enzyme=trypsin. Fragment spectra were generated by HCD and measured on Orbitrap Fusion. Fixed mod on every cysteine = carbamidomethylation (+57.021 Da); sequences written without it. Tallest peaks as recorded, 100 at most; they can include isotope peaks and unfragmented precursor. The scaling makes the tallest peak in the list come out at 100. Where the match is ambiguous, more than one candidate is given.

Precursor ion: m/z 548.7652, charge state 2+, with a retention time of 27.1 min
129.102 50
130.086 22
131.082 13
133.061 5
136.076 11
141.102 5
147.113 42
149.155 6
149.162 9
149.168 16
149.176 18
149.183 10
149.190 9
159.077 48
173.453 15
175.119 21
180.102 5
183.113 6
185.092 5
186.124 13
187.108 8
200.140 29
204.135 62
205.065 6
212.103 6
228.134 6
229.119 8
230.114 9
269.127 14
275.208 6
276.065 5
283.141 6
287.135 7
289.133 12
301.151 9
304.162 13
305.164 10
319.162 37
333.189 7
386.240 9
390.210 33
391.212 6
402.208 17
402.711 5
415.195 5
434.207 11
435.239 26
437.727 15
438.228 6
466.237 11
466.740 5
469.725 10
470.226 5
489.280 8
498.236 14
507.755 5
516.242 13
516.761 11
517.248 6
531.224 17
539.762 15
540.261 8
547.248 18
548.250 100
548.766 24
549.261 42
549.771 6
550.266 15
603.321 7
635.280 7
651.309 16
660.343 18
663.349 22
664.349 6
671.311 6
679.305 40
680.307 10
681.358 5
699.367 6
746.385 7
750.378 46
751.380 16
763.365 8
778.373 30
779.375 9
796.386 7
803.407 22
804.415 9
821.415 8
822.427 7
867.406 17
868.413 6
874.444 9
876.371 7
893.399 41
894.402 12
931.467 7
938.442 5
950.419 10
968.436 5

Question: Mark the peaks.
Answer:
ion	m/z
y1 +K	147.113
y2 +G	204.135
y3 +D	319.162
b3 +REE	415.195
b4 +T	516.242
b5 +Y	679.305
b6 +V	778.373
b7 +D	893.399
b8 +G	950.419
y1-H2O	129.102
y1-NH3	130.086
y2-H2O	186.124
y2-NH3	187.108
y3-H2O	301.151
b2-NH3	269.127
b4-H2O	498.236
b7-NH3	876.371
a5	651.309
a6	750.378
p-H2O(2+)	539.762
p(2+)	548.766
imm. Y	136.076
b4 isotope	517.248
p-H2O(2+) isotope	540.261
b5 isotope	680.307
a6 isotope	751.380
b6 isotope	779.375
b7 isotope	894.402

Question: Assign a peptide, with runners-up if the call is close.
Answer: REETYVDGK
Match probability: 99%
Next best: -

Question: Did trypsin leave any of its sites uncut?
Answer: The count is 1, after R1.